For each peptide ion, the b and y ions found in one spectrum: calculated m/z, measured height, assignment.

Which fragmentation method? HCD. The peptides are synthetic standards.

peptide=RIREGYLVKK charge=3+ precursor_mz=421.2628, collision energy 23
147.113 : 19 y1
213.650 : 1 b3++
275.208 : 2 y2
278.172 : 1 b4++
306.682 : 1 b5++
444.756 : 5 b7++
494.290 : 24 b8++
558.338 : 100 b9++
707.445 : 1 y6
836.488 : 1 y7

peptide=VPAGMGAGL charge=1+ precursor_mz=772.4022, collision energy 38
132.102 : 15 y1
189.123 : 66 y2
197.128 : 79 b2
260.160 : 19 y3
268.166 : 25 b3
317.182 : 19 y4
325.187 : 100 b4
448.222 : 15 y5
456.228 : 15 b5
505.244 : 10 y6
513.249 : 18 b6
576.281 : 5 y7
584.286 : 12 b7
641.308 : 6 b8
673.334 : 58 y8

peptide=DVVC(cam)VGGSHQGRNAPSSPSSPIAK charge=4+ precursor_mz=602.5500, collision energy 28
147.113 : 3 y1
215.103 : 37 b2
218.150 : 3 y2
314.171 : 7 b3
350.205 : 11 y7++
393.721 : 1 y8++
428.287 : 2 y4
474.202 : 2 b4
485.764 : 2 y10++
515.319 : 1 y5
541.255 : 1 b16+++
545.285 : 2 y16+++
573.270 : 1 b5
593.303 : 3 y18+++
612.310 : 27 y19+++
645.333 : 29 y20+++
684.865 : 3 y14++
698.676 : 72 y21+++
719.336 : 2 b14++
731.699 : 100 y22+++
748.894 : 3 y15++
786.436 : 1 y8
811.379 : 2 b16++
817.424 : 2 y16++
854.895 : 3 b17++
860.940 : 1 y17++
873.468 : 1 y9
889.451 : 2 y18++
917.961 : 12 y19++
967.496 : 6 y20++
970.520 : 3 y10
1047.511 : 1 y21++

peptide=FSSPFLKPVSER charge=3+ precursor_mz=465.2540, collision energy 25
175.119 : 2 y1
235.108 : 15 b2
294.161 : 10 y5++
304.162 : 1 y2
322.140 : 1 b3
358.208 : 22 y6++
391.194 : 4 y3
404.224 : 1 b7++
414.751 : 2 y7++
419.193 : 2 b4
488.285 : 14 y8++
490.262 : 2 y4
536.811 : 65 y9++
566.261 : 1 b5
580.327 : 90 y10++
587.315 : 41 y5
623.843 : 100 y11++
679.345 : 1 b6
715.410 : 9 y6
828.494 : 6 y7
975.562 : 3 y8
1072.615 : 1 y9